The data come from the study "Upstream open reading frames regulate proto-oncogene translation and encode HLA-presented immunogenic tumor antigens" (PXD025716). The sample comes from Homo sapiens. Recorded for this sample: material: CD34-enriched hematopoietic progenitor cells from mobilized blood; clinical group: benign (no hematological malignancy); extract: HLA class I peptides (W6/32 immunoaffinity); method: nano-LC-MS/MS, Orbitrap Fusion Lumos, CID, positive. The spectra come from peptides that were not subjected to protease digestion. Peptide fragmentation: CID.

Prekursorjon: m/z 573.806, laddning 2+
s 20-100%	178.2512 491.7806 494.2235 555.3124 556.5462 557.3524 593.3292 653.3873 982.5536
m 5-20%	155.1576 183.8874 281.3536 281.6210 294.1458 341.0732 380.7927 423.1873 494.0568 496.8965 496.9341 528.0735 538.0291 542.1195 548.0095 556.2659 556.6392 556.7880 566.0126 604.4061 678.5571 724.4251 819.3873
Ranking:
1. LTLPDLAEQF, probability 90%
Modified residues: none | Explained intensity: 16% | Bond coverage: 4 of 9 | Protein's organism: Homo sapiens | Observed mass: 1145.597 Da | Residues whose order the peaks leave open: L1-L3, P4-L6, Q9-F10
Fragment ions: [(294.1458, "y2+"), (423.1873, "y3+"), (494.2235, "y4+"), (653.3873, "b6+"), (724.4251, "b7+"), (819.3873, "y7+")]